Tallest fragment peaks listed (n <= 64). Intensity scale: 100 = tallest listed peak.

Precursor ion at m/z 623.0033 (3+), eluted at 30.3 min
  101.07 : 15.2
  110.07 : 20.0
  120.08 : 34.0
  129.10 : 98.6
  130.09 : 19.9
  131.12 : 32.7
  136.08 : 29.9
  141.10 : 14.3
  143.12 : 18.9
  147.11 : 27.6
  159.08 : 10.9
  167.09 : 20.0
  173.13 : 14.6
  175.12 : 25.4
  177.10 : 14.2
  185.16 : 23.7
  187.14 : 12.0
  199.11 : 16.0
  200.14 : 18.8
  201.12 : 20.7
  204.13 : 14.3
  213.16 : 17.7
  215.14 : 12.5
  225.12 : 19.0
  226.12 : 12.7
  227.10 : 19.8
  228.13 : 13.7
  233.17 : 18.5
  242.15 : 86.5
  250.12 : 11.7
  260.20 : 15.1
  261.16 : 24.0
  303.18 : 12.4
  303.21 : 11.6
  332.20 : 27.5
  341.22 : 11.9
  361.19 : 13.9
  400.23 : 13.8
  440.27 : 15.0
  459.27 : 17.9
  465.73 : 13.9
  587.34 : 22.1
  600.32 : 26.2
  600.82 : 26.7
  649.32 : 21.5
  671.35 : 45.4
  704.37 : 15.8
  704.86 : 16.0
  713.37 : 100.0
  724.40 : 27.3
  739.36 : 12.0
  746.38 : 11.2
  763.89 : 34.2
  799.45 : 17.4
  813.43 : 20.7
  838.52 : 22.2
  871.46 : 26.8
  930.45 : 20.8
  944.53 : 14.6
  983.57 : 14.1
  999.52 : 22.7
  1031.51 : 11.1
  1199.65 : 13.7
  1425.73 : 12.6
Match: IQVTPESLQFHFHRK (prob. 0.99)
Mods: none | Elemental formula: C86H131N25O22 | Mass error: -1.1 ppm | Matched intensity: 57% | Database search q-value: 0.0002 | Precursor neutral mass: 1865.988 Da
Fragment annotation: 101.07 Q immonium | 110.07 H immonium | 120.08 F immonium | 129.10 y1-H2O+ | 130.09 y1-NH3+ | 147.11 y1+ | 173.13 internal VT-CO | 199.11 internal TP | 200.14 internal QV-CO | 201.12 internal VT | 225.12 b2-NH3+ | 227.10 internal PE | 228.13 internal QV | 242.15 b2+ | 303.21 y2+ | 341.22 b3+ | 440.27 y3+ | 587.34 y4+ | 600.32 y9++ | 600.82 y9++ iso1 | 704.37 y11-H2O++ | 704.86 y11-NH3++ | 713.37 y11++ | 724.40 y5+ | 763.89 y12++ | 813.43 y13++ | 871.46 y6+ | 999.52 y7+ | 1199.65 y9+ | 1425.73 y11+

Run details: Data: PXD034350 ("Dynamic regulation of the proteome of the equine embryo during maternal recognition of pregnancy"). The sample was prepared from Equus caballus. The sample: material: embryo (conceptus). Digestion was done with trypsin. MS instrument: Q Exactive HF | fragmentation: HCD.